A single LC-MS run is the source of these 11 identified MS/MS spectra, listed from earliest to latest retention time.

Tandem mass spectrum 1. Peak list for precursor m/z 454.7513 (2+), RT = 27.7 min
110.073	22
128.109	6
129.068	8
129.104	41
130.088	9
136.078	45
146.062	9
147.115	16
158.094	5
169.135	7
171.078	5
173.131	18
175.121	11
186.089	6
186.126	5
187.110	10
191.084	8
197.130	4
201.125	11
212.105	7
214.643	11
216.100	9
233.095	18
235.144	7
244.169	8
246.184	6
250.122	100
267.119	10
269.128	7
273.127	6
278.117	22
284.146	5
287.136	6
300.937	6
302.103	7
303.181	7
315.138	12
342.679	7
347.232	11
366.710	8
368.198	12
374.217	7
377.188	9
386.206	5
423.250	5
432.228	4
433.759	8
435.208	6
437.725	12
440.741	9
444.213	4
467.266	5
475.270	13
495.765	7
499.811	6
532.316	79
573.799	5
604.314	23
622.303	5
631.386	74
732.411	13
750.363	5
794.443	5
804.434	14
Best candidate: NYVGQTVK (prob. 0.99)
Fragment ions:
250.122  a2
532.316  y5
631.386  y6
136.078  imm. Y
129.104  y1-H2O
278.117  b2
173.131  internal-TV-CO
147.115  y1
201.125  internal-TV
347.232  y3
377.188  b3
130.088  y1-NH3
246.184  y2
186.089  internal-GQ
158.094  internal-GQ-CO
794.443  y7
386.206  internal-VGQT
Likely interfering peptide: TNADDIKETAAGR [z=3] - y1 175.121, b2 216.100, y3 303.181, y4 374.217, y5 475.270, y6 604.314, y7 732.411

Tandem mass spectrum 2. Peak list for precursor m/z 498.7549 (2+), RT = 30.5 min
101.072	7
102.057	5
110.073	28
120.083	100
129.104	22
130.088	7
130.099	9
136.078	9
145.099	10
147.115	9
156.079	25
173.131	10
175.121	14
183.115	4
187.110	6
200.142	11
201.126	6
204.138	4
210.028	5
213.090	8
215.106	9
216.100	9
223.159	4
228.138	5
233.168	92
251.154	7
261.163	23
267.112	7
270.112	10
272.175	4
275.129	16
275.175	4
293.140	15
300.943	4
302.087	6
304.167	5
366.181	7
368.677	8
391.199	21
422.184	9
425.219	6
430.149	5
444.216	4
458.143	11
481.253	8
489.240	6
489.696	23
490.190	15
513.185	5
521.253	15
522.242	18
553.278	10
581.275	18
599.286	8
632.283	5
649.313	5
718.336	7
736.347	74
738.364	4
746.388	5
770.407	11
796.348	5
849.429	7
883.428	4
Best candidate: FLSQVEHH (prob. 0.99)
Fragment ions:
120.083  imm. F
233.168  a2
736.347  y6
110.073  imm. H
156.079  y1
261.163  b2
275.129  y2-H2O
521.253  y4
293.140  y2
200.142  internal-QV-CO
173.131  internal-LS-CO
422.184  y3
216.100  internal-SQ
368.677  y6++
267.112  internal-EH
718.336  y6-H2O
366.181  internal-VEH
101.072  imm. Q
849.429  y7
201.126  internal-LS
425.219  y7++
649.313  y5
228.138  internal-QV
632.283  y5-NH3
102.057  imm. E
183.115  internal-LS-H2O
444.216  internal-SQVE

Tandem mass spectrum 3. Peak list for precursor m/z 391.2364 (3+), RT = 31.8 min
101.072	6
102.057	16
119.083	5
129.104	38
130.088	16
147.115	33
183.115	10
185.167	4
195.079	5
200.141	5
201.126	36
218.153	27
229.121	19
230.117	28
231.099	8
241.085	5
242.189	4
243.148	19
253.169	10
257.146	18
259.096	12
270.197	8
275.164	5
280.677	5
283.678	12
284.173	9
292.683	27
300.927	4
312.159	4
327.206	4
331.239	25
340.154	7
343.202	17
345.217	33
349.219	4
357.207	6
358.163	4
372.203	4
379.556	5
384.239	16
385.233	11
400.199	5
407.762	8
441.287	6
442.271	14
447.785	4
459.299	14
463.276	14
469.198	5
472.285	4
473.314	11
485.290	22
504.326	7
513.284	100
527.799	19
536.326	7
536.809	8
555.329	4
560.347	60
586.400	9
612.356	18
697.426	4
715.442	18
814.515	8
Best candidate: IRNEVTQLAK (prob. 0.99)
Fragment ions:
513.284  b4
560.347  y5
129.104  y1-H2O
201.126  y2-NH3
147.115  y1
230.117  internal-TQ
218.153  y2
331.239  y3
485.290  a4
229.121  internal-EV
257.146  b4++
612.356  b5
343.202  internal-TQL
102.057  imm. E
384.239  b3
130.088  y1-NH3
442.271  y4-NH3
459.299  y4
385.233  precursor-H2O+++
253.169  b2-NH3
270.197  b2
441.287  y4-H2O
357.207  b6++
101.072  imm. Q
400.199  internal-RNE
280.677  y5++
200.141  y2-H2O

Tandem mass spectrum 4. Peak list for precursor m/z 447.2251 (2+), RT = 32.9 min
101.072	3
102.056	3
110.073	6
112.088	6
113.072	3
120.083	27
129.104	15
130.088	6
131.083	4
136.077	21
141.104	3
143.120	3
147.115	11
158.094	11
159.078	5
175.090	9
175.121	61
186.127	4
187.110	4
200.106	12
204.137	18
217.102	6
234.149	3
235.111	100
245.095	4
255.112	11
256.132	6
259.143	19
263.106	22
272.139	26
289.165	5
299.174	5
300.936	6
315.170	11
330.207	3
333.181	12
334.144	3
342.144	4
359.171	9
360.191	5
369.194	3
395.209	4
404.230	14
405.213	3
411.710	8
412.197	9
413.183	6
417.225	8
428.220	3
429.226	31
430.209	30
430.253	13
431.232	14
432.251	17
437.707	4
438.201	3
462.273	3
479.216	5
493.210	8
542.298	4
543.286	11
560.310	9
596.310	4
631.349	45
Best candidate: DFAQVEGK (prob. 0.90)
Fragment ions:
235.111  a2
631.349  y6
120.083  imm. F
263.106  b2
204.137  y2
432.251  y4
129.104  y1-H2O
333.181  y3
200.106  internal-AQ
315.170  y3-H2O
543.286  y5-NH3
147.115  y1
560.310  y5
130.088  y1-NH3
299.174  internal-AQV
542.298  y5-H2O
245.095  b2-H2O
187.110  y2-NH3
186.127  y2-H2O
102.056  imm. E
334.144  b3
428.220  internal-AQVE
101.072  imm. Q

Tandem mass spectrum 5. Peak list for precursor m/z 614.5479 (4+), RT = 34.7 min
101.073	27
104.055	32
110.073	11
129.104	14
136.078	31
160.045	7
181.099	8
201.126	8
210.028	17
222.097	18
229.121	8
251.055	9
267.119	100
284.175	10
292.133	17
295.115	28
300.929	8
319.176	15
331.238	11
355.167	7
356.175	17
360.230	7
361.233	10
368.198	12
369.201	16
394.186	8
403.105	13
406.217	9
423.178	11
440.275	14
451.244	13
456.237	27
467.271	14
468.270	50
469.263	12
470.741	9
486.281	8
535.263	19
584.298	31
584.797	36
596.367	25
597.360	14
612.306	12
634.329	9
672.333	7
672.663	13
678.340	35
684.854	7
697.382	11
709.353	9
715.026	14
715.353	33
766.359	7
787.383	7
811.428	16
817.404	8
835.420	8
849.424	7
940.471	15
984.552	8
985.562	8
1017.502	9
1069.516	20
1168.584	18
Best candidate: MYQPTHNTNTVVEENIQHSGR (prob. 0.99)
Fragment ions:
267.119  a2
584.797  y10++
678.340  y18+++
104.055  imm. M
136.078  imm. Y
584.298  y5
295.115  b2
101.073  imm. Q
456.237  y4
1069.516  y9
535.263  y9++
1168.584  y10
292.133  internal-YQ
811.428  y7
319.176  y3
940.471  y8
612.306  y16+++
423.178  b3
110.073  imm. H
697.382  y6
406.217  y7++
470.741  y8++
634.329  y11++
201.126  internal-TV
229.121  internal-VE
849.424  y15++
684.854  y12++

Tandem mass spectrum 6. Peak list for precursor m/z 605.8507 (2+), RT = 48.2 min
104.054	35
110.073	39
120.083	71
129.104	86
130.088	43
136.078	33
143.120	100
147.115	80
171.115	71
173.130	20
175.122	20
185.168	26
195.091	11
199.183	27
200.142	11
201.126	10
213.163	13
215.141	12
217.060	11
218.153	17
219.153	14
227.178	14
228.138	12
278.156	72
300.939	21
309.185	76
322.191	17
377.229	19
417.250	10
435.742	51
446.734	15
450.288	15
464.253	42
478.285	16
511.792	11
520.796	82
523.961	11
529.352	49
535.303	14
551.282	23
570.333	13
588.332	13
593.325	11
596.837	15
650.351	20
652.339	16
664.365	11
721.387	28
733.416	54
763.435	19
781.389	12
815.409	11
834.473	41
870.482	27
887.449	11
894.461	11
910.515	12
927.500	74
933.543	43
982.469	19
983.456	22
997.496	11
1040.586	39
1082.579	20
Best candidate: AVIGHGWLVMK (prob. 0.99)
Fragment ions:
143.120  a2
129.104  y1-H2O
520.796  y9++
147.115  y1
927.500  y8
278.156  y2
171.115  b2
733.416  y6
435.742  y7++
130.088  y1-NH3
933.543  b9
464.253  y8++
834.473  b8
110.073  imm. H
1040.586  y9
104.054  imm. M
721.387  b7
870.482  y7
185.168  internal-VI-CO
377.229  y3
478.285  b5
450.288  a5
535.303  b6
213.163  internal-VI
570.333  y10++
195.091  internal-GH

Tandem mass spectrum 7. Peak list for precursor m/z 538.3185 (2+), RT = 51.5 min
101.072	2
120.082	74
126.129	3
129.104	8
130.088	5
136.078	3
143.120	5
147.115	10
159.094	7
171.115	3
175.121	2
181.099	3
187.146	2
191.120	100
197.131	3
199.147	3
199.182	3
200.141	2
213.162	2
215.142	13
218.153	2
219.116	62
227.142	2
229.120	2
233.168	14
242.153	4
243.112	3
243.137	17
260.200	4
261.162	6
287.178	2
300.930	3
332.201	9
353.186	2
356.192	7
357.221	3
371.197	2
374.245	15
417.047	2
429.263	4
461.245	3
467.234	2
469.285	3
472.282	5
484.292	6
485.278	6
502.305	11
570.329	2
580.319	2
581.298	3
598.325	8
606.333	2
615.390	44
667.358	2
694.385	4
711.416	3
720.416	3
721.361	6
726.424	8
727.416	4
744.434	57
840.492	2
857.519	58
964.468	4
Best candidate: AFLELQNIK (prob. 0.99)
Fragment ions:
191.120  a2
120.082  imm. F
219.116  b2
857.519  y7
744.434  y6
615.390  y5
243.137  internal-LE
374.245  y3
233.168  internal-FL-CO
215.142  internal-LE-CO
502.305  y4
147.115  y1
332.201  b3
129.104  y1-H2O
726.424  y6-H2O
485.278  y4-NH3
261.162  internal-FL
484.292  y4-H2O
130.088  y1-NH3
260.200  y2
242.153  internal-LQ
429.263  y7++
357.221  y3-NH3
461.245  b4
243.112  internal-QN
469.285  internal-LQNI
840.492  y7-NH3
353.186  internal-ELQ-H2O
371.197  internal-ELQ
101.072  imm. Q

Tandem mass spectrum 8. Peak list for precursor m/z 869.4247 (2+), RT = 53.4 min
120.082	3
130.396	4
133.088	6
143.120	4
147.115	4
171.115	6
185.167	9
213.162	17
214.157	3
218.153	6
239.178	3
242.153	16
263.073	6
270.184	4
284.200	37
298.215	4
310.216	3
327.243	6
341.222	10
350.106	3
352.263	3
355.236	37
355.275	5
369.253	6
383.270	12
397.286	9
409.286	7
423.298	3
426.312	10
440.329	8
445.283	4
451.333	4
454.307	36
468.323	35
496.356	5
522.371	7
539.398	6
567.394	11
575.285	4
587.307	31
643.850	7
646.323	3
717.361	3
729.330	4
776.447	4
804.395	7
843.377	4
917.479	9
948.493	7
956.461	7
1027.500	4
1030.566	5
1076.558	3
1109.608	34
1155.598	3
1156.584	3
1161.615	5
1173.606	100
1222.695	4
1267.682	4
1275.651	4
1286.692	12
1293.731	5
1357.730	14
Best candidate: M(+15.99)DSLNMILSAAGQQDK (prob. 0.90)
Fragment ions:
917.479  y9
804.395  y8
263.073  b2
1030.566  y10
1161.615  y11
147.115  y1
575.285  y5
1275.651  y12
646.323  y6
350.106  b3
1156.584  b12-CH4SO
717.361  y7

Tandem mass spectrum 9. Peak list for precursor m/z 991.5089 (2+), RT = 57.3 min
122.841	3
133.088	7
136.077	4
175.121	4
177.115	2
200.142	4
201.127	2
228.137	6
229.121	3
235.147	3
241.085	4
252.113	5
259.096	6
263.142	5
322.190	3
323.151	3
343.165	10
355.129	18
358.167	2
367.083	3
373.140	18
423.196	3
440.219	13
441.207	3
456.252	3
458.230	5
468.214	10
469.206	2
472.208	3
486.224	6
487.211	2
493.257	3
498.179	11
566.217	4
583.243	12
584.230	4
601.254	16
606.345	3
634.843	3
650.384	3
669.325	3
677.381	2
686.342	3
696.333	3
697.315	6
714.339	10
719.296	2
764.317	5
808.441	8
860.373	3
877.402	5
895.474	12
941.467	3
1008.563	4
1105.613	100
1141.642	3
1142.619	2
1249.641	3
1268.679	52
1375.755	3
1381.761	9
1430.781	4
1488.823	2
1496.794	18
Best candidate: EENIDIYPISGTGSAIFR (prob. 0.99)
Fragment ions:
1105.613  y11
1268.679  y12
1496.794  y14
373.140  b3
355.129  b3-H2O
601.254  b5
583.243  b5-H2O
895.474  y9
343.165  internal-NID
468.214  b4-H2O
714.339  b6
1381.761  y13
808.441  y8
259.096  b2
697.315  b6-NH3
228.137  internal-NI
486.224  b4
458.230  a4
877.402  b7
584.230  b5-NH3
175.121  y1
241.085  b2-H2O
136.077  imm. Y
200.142  internal-NI-CO
1008.563  y10
634.843  y12++
322.190  y2
860.373  b7-NH3
456.252  internal-NIDI
696.333  b6-H2O
229.121  internal-ID
686.342  a6
472.208  internal-ENID
201.127  internal-IS
Likely interfering peptide: NHAGLIAYGPLAEGLLTDR [z=2] - b2 252.113, b3 323.151, b5 493.257, b6 606.345, b7 677.381, y11 1141.642, y14 1488.823

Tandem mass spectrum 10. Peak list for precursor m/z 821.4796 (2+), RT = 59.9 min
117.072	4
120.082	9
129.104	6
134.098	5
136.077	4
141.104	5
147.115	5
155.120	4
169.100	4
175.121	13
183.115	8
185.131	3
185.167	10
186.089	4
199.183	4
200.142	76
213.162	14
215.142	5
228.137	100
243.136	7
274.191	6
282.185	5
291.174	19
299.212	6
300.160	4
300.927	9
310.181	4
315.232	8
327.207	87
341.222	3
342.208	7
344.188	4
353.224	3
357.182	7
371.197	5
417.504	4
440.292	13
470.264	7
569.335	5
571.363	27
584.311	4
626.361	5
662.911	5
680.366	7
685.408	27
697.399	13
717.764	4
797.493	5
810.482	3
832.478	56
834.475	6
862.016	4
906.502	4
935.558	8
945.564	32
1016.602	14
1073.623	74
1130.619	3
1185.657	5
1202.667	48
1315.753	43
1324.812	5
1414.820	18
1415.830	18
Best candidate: NIVLEGAIFNPSLVR (prob. 0.99)
Fragment ions:
228.137  b2
327.207  b3
200.142  a2
1073.623  y10
832.478  y7
1202.667  y11
1315.753  y12
945.564  y8
571.363  y5
685.408  y6
1415.830  y13 13C
1414.820  y13
1016.602  y9
213.162  internal-IV
175.121  y1
440.292  b4
697.399  b7
185.167  internal-IV-CO
120.082  imm. F
680.366  b7-NH3
243.136  internal-LE
342.208  internal-VLE
274.191  y2
299.212  a3
626.361  b6
569.335  b5
371.197  internal-LEGA
215.142  internal-LE-CO
310.181  b3-NH3
300.160  internal-LEG
810.482  b8
185.131  internal-AI

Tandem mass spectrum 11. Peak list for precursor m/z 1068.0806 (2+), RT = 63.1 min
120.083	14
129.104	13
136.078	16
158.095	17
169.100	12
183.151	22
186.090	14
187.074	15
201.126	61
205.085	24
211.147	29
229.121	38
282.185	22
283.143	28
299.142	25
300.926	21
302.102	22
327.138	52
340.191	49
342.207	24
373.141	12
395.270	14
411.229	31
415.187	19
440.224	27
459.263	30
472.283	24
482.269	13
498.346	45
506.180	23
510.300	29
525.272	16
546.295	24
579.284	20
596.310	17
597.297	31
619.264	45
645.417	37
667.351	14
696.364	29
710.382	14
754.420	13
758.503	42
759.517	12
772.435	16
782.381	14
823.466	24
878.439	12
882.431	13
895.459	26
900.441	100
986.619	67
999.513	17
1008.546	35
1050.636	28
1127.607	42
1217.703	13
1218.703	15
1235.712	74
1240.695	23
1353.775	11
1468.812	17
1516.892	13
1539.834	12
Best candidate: NAPLEAADLIKVPAILDGEGE (prob. 0.99)
Fragment ions:
900.441  y9
1235.712  b12
340.191  internal-PLE
619.264  y6
1127.607  y11
1008.546  b10
597.297  internal-PLEAAD
411.229  internal-APLE
510.300  internal-PAILD
283.143  b3
895.459  b9
342.207  internal-DLI
205.085  y2
506.180  y5
1240.695  y12
282.185  internal-APL
302.102  internal-DGE
579.284  b6-NH3
415.187  internal-LDGE
999.513  y10
596.310  b6
158.095  a2
1468.812  y14
525.272  b5
1218.703  b12-H2O 13C
187.074  y2-H2O
186.090  b2
667.351  b7
395.270  internal-PAIL
782.381  b8
882.431  y9-H2O
1516.892  b15
1217.703  b12-H2O
482.269  internal-PLEAA
878.439  b9-NH3
1539.834  y15
373.141  y4-H2O
1353.775  y13

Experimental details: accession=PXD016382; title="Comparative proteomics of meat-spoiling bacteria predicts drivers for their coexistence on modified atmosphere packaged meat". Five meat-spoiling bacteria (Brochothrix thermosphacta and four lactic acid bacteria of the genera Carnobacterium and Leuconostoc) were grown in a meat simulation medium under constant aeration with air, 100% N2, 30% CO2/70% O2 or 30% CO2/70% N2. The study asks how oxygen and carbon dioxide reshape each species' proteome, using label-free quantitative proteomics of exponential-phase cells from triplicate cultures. Conditions of this sample: material: bacterial cells; medium: meat simulation medium; time: exponential growth phase. Enzyme: trypsin. Mass spectrometer: Q Exactive HF-X. Fragmentation method: HCD.